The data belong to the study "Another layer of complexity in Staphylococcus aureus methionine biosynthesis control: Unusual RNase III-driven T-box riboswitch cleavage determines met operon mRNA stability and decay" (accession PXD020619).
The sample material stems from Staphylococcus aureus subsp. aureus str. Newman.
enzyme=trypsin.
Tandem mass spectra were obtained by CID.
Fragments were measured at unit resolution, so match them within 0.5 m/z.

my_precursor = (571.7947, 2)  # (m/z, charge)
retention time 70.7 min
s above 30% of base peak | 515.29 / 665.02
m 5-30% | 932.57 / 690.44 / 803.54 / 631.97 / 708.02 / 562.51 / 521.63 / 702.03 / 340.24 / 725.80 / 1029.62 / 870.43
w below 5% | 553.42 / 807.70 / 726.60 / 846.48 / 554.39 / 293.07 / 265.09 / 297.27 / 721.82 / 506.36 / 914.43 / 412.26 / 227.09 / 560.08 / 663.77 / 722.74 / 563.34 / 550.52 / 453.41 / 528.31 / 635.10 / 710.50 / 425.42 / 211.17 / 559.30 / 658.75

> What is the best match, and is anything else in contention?
* LPEIDYDAAK[Label:13C(6)15N(2)] (confident, 99%)

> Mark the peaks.
297.27: y3
412.26: y4
690.44: y6
803.54: y7
932.57: y8
1029.62: y9
515.29: y9²⁺
211.17: b2
340.24: b3
453.41: b4
846.48: b7
506.36: y9-H2O²⁺
550.52: b5-H2O
425.42: a4

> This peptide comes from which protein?
ATP-dependent zinc metalloprotease FtsH (ftsH, A0A0H3KEJ6), residues 609 to 618.

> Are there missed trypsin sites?
Missed cleavages: none.

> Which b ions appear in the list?
b2, b3, b4 and b7.